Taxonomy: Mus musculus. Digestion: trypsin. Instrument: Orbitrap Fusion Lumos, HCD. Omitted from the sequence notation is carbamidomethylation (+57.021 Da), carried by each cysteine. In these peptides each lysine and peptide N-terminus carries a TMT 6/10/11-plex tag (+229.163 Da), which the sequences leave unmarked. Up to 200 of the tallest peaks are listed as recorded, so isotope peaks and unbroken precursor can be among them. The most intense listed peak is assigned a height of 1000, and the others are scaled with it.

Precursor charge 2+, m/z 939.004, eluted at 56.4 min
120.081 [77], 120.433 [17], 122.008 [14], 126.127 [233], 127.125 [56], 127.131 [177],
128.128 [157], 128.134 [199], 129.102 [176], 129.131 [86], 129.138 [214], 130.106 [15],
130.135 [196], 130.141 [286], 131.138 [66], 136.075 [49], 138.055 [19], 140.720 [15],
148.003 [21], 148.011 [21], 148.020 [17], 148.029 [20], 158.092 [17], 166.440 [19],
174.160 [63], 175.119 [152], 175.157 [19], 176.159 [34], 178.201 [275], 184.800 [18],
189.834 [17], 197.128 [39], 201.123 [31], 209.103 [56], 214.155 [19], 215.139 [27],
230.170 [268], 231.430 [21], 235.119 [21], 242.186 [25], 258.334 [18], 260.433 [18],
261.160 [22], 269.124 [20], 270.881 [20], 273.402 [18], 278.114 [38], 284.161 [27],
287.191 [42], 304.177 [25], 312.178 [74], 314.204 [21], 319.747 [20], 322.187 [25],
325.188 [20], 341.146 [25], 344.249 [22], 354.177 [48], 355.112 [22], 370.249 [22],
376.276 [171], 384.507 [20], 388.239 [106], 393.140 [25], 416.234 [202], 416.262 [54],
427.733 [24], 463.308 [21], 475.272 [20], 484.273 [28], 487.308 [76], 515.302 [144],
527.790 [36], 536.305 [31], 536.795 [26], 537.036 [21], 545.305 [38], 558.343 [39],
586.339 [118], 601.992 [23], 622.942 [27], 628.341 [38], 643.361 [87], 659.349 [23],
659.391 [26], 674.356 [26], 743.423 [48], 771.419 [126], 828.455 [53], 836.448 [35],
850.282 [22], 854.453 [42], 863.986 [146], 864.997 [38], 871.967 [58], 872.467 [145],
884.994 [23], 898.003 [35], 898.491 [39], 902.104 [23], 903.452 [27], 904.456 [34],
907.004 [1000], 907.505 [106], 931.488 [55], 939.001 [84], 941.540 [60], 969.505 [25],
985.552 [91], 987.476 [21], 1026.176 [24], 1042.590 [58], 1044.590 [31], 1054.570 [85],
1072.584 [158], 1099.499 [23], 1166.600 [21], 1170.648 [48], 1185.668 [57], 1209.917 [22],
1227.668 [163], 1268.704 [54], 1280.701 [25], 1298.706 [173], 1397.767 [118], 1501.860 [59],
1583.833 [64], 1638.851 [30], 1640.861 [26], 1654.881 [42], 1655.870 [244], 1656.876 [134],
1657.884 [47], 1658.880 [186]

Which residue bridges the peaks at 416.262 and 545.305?
Peak-to-peak difference 129.043; matches glutamate (E), residue mass 129.043.

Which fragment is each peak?
y(1) +R	175.119
y(3) +QL	416.262
y(4) +E	545.305
b(1) +G	287.191
b(2) +E	416.234
b(3) +V	515.302
b(4) +A	586.339
b(5) +G	643.361
b(6) +Q	771.419
b(7) +T	872.467
b(8) +L	985.552
b(9) +S	1072.584
b(10) +L	1185.668
y(1)-NH3	158.092
y(5)-CH4SO	628.341
y(7)-CH4SO	828.455
y(8)-CH4SO	941.540
y(9)-CH4SO	1042.590
y(10)-CH4SO	1170.648
y(11)-CH4SO	1227.668
y(12)-CH4SO	1298.706
y(13)-CH4SO	1397.767
b(7)-H2O	854.453
b(9)-H2O	1054.570
b(11)-CH4SO	1268.704
a(2)	388.239
a(3)	487.308
a(4)	558.343
a(6)	743.423
a(9)	1044.590
p-CH4SO 2+	907.004
p 2+	939.001
tag ion	230.170
tag reporter	126.127
tag reporter	127.125
tag reporter	127.131
tag reporter	128.128
tag reporter	128.134
tag reporter	129.131
tag reporter	129.138
tag reporter	130.135
tag reporter	130.141
tag reporter	131.138
p-CH4SO 2+ isotope	907.505

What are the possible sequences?
GEVAGQTLSLM[Oxidation]EQLR (firm, 99%)

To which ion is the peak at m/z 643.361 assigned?
m/z 643.361 is assigned as b(5), that is, the first 5 residues (GEVAG), charge 1+.